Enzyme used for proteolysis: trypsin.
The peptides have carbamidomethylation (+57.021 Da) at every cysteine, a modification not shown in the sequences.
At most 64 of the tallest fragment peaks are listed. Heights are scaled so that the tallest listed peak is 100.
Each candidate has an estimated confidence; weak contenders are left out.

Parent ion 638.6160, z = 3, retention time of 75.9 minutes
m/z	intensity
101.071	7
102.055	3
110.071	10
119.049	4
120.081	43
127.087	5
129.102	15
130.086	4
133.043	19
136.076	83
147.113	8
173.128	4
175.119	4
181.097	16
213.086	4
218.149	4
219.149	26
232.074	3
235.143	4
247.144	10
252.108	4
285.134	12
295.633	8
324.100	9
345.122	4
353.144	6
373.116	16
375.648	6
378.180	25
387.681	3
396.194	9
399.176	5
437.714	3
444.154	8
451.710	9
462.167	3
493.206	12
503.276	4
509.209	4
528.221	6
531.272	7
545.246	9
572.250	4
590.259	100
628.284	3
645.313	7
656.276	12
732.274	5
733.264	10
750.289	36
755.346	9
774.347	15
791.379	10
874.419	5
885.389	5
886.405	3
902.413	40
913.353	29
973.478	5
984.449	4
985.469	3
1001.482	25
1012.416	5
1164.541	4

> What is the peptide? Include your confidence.
#1 FVFHNEQVYCPDCAK [99%]

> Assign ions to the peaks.
101.071 immonium Q, 102.055 immonium E, 110.071 immonium H, 120.081 immonium F, 129.102 y(1)-H2O, 130.086 y(1)-NH3, 133.043 immonium C(cam), 136.076 immonium Y, 147.113 y(1), 213.086 internal PD, 218.149 y(2), 219.149 a(2), 232.074 internal CA, 247.144 b(2), 252.108 internal HN, 285.134 internal FH, 295.633 y(5)++, 324.100 internal YC, 373.116 internal CPD, 375.648 y(6)++, 378.180 y(3), 387.681 b(6)++, 399.176 internal FHN, 444.154 internal PDCA, 451.710 b(7)++, 493.206 y(4), 503.276 a(4), 509.209 internal HNEQ, 528.221 internal FHNE, 531.272 b(4), 572.250 y(5)-H2O, 590.259 y(5), 628.284 b(5)-NH3, 645.313 b(5), 732.274 y(6)-H2O, 733.264 y(6)-NH3, 750.289 y(6), 874.419 a(7), 885.389 b(7)-NH3, 902.413 b(7), 913.353 y(7), 984.449 b(8)-NH3, 1001.482 b(8), 1012.416 y(8), 1164.541 b(9)

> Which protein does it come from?
Four and a half LIM domains protein 1 (Fhl1, P97447), residues 264 to 278.

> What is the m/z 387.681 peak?
Ion: b(6)++. m/z: 387.681. Corresponds to the first 6 residues (FVFHNE), charge 2+.

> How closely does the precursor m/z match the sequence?
That is an error of +1.3 ppm, since the calculated m/z is 638.6152.